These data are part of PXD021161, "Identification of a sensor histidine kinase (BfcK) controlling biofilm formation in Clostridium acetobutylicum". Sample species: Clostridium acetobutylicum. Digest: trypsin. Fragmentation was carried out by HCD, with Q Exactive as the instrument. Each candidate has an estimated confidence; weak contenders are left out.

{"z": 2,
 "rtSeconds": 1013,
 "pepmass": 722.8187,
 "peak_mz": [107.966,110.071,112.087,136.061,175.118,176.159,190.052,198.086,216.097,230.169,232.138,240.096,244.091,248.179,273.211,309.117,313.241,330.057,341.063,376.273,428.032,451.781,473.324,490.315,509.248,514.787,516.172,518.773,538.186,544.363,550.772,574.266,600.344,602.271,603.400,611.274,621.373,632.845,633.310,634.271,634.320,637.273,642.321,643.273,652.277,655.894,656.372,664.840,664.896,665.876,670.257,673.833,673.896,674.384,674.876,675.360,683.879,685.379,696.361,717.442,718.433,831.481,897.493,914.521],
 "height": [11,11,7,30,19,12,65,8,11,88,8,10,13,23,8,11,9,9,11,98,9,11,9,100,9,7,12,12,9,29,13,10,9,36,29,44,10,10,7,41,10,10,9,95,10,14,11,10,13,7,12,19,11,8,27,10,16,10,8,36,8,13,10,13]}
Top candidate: (ac)-M(ox)ENT(ph)NNINK(tmt), probability 99%
Modifications: acetylation on the N-terminus, oxidation on M1, phosphorylation on T4 and a TMT 6/10/11-plex tag on K9; Intensity explained: 38%; Protein match: Oligopeptide ABC transporter, permease component (CA_C3643, Q97D38); Location: 1-9; Protein's organism: Clostridium acetobutylicum; Neutral mass: 1443.623 Da; Order not fixed by the main ion series: E2-T4
Annotation:
- 190.052: b1+
- 230.169: tag ion
- 376.273: y1+
- 490.315: y2+
- 514.787: y7-H3PO4++
- 516.172: b4-H3PO4+
- 603.400: y3+
- 673.833: precursor-H3PO4++
- 717.442: y4+
- 831.481: y5+
- 914.521: y6-H3PO4+